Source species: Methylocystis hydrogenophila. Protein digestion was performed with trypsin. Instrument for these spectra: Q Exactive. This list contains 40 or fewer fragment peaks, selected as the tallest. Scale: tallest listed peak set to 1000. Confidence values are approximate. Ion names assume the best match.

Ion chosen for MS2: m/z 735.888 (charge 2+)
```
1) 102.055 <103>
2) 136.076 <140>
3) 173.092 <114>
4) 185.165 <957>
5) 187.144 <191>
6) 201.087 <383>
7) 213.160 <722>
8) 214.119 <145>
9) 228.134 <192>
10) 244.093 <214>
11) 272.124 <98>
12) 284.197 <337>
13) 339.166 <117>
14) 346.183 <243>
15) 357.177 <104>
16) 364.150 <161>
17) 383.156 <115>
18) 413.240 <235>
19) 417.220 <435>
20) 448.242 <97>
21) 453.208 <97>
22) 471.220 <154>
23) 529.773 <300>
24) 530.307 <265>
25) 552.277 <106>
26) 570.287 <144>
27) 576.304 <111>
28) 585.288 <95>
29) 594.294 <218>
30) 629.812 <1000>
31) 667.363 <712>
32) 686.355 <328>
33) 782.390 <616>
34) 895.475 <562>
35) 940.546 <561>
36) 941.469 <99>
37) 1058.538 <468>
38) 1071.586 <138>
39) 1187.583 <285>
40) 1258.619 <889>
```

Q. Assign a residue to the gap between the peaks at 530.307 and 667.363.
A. The spacing comes out at 137.056. That corresponds to histidine (H), residue mass 137.059.

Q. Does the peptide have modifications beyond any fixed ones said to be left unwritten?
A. No.

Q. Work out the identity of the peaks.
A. 102.055 (imm E), 136.076 (imm Y), 173.092 (internal AE-28), 185.165 (a2), 201.087 (internal AE), 213.160 (b2), 284.197 (b3), 346.183 (y4), 364.150 (internal AEY), 413.240 (b4), 417.220 (y5), 448.242 (y9^2), 529.773 (y10^2), 530.307 (y6), 576.304 (b5), 585.288 (y11-18^2), 594.294 (y11^2), 629.812 (y12^2), 667.363 (y7), 686.355 (y13^2), 782.390 (y8), 895.475 (y9), 941.469 (b8), 1058.538 (y10), 1187.583 (y11), 1258.619 (y12)

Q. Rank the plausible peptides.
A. VIAEYLDHLAGGGR
Confidence in the match: 99%

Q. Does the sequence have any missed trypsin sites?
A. The peptide contains none.

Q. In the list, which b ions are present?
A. b2, b3, b4, b5 and b8.